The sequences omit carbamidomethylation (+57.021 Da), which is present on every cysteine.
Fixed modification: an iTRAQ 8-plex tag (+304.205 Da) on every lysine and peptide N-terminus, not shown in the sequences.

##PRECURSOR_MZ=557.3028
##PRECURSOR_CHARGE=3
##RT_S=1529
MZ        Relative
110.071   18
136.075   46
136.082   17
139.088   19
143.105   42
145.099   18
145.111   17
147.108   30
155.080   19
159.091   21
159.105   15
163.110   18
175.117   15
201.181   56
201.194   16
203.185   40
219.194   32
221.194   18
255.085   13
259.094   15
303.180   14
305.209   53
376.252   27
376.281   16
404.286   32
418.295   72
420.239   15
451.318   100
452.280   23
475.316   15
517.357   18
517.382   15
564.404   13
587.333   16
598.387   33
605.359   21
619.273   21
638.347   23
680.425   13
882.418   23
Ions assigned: 175.117 y1 +R, 303.180 y3 +AG, 619.273 y6 +NSD, 418.295 b1 +L, 517.357 b2 +V, 680.425 b3 +Y, 136.075 immonium Y, 305.209 whole tag
Interpretation: LVYEELNSDAGR (strong)
Modified residues: only the fixed ones; Calculated monoisotopic mass: 1668.8626 Da; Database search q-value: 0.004; Neutral mass: 1668.887 Da

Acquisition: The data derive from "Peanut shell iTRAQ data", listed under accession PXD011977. The sample was obtained from Arachis hypogaea. Sample conditions: run type: fraction series; material: shell; extract: high-pH reversed-phase peptide fraction; itraq channels: mixed treatment conditions. The digest was prepared with trypsin. Instrument of acquisition: TripleTOF 5600.